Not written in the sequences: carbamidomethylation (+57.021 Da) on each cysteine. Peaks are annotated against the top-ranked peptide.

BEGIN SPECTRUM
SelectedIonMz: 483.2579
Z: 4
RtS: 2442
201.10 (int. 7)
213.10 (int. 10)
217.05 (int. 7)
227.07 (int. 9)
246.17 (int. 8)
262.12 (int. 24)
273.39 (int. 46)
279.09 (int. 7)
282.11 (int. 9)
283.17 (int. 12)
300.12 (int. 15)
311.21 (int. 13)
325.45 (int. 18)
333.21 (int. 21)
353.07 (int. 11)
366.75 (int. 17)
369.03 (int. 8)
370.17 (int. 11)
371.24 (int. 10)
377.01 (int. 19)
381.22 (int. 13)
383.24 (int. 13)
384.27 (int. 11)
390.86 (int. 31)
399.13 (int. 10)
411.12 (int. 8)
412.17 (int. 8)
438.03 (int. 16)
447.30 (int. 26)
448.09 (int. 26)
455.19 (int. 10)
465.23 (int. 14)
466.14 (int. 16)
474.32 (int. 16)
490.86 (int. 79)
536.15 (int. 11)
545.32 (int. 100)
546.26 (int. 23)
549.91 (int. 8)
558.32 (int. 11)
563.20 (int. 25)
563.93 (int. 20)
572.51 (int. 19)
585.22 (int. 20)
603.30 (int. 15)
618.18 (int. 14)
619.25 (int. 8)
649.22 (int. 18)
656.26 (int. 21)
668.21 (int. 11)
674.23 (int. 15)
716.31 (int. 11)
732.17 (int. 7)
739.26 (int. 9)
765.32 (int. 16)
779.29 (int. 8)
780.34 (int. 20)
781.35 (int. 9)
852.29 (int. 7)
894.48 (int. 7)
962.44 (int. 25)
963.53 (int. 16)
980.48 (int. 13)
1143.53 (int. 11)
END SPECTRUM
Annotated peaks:
246.17 → y2 +VK
333.21 → y3 +S
545.32 → y5 +PD
273.39 → y5^2
674.23 → y6 +E
536.15 → b4
649.22 → b5 +I
325.45 → b5^2
780.34 → b6 +M
390.86 → b6^2
447.30 → b7^2 +L
980.48 → b8 +S
490.86 → b8^2
1143.53 → b9 +Y
572.51 → b9^2
656.26 → y6-H2O
962.44 → b8-H2O
546.26 → y5+i
781.35 → b6+i
963.53 → b8-H2O+i
ID: LRHEIMLSYLEPDSVK (99%)
Mods: none | Formula: C86H140N22O26S | Monoisotopic mass: 1929.0030 Da | Error: -0.3 ppm | Explained intensity: 49% | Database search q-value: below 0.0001 | Measured neutral mass: 1929.002 Da | Order taken from the database: L1-E4, P12-D13, V15-K16

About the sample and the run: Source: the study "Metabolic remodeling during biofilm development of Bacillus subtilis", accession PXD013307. Sample: Bacillus subtilis subsp. subtilis NCIB 3610 = ATCC 6051 = DSM 10. Conditions of this sample: strain: NCIB 3610; material: pellicle biofilm cells; time: 32 h. The proteins underwent trypsin digestion. Ion dissociation was performed by HCD. Fragment tolerance: 0.5 m/z.